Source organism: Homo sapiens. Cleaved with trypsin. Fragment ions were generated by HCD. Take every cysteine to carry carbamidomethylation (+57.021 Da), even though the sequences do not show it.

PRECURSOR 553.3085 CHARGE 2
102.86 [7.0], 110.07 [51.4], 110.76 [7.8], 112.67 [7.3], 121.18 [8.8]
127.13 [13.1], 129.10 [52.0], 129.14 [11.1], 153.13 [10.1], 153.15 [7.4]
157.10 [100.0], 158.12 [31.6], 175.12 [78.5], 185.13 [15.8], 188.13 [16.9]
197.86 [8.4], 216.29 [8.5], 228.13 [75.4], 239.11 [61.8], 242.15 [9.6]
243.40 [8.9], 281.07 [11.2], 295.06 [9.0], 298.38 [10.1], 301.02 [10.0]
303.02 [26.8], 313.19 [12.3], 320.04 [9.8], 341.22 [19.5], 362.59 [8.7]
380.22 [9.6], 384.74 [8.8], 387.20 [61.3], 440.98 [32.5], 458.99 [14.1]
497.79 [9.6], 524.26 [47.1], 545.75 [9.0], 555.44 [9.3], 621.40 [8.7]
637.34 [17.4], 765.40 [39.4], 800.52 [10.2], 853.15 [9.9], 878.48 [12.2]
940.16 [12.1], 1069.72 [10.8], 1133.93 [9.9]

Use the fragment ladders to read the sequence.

For precursor m/z 553.3085 and charge 2+: neutral mass 1104.602 Da.

The y series is read from the C-terminus and starts from water plus a proton (19.018):
y1 175.12: +156.10 = R
y3 387.20: +212.08 = a gap that may be D + P (this step gives no order)
y4 524.26: +137.06 = H
y5 637.34: +113.08 = L/I
y6 765.40: +128.06 = Q
y7 878.48: +113.08 = L/I
Gap from the last y ion to MH+: 227.13 = a gap that may be A + R, or L/I + N, or Q + V (this step gives no order)

b ladder from the N-terminus, baseline proton = 1.007:
b? 157.10: +156.09 = a gap that may be R, or G + V (this step gives no order)
b? 228.13: +71.03 = A
b? 341.22: +113.09 = L/I

Together the steps give [156.09 Da]ALQLH[212.08 Da]R, with each open stretch written as its mass. L is written for L/I.

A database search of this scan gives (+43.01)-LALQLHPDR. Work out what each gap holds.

(+43.01)-L accounts for the 156.09 gap (calc. 156.090).
PD accounts for the 212.08 gap (calc. 212.080).
The peptide's calculated mass is 1104.604 Da.

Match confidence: near certain
Peak annotations: imm H = 110.07 | a1 = 129.10 | b1 = 157.10 | y1 = 175.12 | internal AL = 185.13 | b2 = 228.13 | internal LQ = 242.15 | internal ALQ = 313.19 | b3 = 341.22 | y3 = 387.20 | y4 = 524.26 | y5 = 637.34 | y6 = 765.40 | y7 = 878.48